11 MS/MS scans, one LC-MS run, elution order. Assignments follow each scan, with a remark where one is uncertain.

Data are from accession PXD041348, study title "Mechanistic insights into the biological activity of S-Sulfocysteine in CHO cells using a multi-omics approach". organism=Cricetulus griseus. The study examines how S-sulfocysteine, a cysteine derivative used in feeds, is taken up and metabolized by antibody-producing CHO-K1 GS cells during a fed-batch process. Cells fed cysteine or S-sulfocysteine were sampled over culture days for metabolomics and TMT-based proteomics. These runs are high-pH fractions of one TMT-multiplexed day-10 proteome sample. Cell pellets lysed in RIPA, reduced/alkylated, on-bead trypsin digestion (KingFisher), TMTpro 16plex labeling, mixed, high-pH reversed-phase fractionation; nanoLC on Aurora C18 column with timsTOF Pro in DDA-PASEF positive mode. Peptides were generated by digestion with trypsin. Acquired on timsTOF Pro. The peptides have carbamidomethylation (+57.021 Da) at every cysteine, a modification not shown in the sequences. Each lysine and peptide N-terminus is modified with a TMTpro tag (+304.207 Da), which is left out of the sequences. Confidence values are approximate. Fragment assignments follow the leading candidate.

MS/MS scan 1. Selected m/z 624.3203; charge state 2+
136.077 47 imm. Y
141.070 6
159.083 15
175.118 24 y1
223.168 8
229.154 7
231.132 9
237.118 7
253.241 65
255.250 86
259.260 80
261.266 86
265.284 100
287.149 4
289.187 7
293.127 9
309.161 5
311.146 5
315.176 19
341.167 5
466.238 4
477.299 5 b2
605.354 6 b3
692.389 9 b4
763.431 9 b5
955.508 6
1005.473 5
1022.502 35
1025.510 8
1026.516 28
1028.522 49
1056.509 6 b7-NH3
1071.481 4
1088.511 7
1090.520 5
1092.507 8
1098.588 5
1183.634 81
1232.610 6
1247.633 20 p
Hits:
1. TAQSAM(ox)YR	90%
Modified residues: oxidation on M6 | Source protein: Annexin (Anxa6, A0A8C2LS71) | Residues: 4-11 | Observed mass: 1246.626 Da

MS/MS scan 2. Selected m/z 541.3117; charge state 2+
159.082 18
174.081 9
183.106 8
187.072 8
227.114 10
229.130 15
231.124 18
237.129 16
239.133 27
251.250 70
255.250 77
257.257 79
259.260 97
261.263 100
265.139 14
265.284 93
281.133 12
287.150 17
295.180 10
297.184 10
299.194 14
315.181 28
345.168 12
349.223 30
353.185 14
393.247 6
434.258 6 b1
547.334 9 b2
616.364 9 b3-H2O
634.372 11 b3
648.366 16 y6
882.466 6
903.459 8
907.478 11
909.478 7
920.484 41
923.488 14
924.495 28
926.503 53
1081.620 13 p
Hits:
1. ELSATTR	90%
Modified residues: only the fixed ones | Source protein: Solute carrier family 35 member F6 (Slc35f6, G3GXR3) | Residues: 286-292 | Observed mass: 1080.609 Da

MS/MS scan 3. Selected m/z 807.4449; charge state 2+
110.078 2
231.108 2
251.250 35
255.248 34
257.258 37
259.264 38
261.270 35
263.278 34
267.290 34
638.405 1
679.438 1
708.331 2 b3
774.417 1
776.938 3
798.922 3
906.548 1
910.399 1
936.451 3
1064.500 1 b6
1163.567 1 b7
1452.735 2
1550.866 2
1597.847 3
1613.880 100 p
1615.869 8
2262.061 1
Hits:
1. NCEVEQVK	90%
Modified residues: only the fixed ones | Observed mass: 1612.875 Da

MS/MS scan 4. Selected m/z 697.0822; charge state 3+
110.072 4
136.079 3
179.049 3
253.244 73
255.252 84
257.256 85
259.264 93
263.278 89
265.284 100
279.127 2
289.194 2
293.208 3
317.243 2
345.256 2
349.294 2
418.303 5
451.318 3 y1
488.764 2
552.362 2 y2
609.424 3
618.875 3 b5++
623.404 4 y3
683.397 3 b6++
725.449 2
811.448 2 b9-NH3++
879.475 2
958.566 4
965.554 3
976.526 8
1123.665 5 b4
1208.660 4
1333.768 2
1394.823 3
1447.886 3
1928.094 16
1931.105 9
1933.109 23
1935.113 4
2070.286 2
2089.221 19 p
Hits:
1. KQEELETATK	90%
Modified residues: only the fixed ones | Source protein: Glycerol-3-phosphate dehydrogenase (Gpd2, G3HT22) | Residues: 588-597 | Observed mass: 2088.225 Da

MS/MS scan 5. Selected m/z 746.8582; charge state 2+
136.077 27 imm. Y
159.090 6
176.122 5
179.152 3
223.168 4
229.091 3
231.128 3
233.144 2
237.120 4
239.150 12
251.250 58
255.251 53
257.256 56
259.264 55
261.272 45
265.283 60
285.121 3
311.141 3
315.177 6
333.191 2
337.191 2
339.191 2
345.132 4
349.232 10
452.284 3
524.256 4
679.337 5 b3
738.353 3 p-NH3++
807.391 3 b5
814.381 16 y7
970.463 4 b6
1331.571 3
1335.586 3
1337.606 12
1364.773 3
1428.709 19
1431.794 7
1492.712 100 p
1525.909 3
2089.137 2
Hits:
1. CVDGAYFNSR	90%
Modified residues: only the fixed ones | Observed mass: 1491.702 Da

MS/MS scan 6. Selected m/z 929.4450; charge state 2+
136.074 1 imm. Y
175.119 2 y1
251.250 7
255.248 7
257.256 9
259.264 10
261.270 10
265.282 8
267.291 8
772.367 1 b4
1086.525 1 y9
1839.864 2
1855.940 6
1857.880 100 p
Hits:
1. GSCYPCPETVEVR	60%
Observed mass: 1856.875 Da

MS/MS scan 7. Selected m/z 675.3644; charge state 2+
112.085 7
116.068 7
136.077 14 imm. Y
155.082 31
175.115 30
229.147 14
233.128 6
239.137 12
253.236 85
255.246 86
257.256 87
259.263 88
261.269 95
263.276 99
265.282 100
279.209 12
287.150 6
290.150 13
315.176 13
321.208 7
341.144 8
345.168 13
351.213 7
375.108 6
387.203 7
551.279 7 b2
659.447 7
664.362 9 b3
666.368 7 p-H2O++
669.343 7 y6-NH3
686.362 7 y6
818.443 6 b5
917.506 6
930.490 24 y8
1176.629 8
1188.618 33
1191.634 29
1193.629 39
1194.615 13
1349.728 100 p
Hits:
1. DMLPGPYPR	90%
Modified residues: only the fixed ones | Source protein: NADH dehydrogenase [ubiquinone] 1 beta subcomplex subunit 8, mitochondrial (Ndufb8, A0A8C2LC04) | Residues: 35-43 | Observed mass: 1348.714 Da

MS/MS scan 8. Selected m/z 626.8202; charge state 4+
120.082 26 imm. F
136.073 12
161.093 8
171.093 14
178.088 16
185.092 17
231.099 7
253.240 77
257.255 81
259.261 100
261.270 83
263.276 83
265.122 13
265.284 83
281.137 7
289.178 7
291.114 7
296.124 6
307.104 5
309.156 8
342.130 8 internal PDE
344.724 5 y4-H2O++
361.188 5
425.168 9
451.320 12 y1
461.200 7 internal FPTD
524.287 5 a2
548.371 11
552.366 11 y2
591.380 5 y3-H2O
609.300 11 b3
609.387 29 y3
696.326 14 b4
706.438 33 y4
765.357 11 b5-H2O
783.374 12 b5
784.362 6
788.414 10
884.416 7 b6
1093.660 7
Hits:
1. SCGSSTPDEFPTDIPGTK	90%
Modified residues: only the fixed ones | Observed mass: 2503.252 Da

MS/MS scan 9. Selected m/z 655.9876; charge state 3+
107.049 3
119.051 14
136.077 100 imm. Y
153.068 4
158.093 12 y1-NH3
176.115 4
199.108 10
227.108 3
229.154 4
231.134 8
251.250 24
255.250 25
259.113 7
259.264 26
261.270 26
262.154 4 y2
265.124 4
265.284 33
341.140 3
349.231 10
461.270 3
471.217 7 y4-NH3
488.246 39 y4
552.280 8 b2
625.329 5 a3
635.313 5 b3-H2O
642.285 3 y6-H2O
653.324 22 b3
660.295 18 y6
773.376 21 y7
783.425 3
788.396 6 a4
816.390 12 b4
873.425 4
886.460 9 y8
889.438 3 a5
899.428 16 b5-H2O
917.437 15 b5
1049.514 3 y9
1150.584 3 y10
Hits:
1. SCTYTYLLGDPESR	99%
Modified residues: only the fixed ones | Observed mass: 1964.941 Da

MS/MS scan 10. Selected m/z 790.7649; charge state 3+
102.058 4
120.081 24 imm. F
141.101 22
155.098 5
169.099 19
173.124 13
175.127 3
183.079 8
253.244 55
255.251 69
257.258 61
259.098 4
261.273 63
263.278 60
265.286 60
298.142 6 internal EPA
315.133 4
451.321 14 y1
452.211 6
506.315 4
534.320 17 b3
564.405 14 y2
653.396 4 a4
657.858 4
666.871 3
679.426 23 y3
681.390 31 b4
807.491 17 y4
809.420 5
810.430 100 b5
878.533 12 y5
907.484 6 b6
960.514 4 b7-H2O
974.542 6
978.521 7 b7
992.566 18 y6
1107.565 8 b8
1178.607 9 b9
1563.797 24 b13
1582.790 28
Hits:
1. TGAFEPAEATVNAQDLK	99%
Modified residues: only the fixed ones | Observed mass: 2369.273 Da

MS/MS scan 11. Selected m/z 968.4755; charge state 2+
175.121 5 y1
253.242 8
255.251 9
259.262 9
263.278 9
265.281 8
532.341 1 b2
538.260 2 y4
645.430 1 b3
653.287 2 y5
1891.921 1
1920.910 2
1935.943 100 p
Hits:
1. QVICVYTDDFTDR	90%
Modified residues: only the fixed ones | Observed mass: 1934.936 Da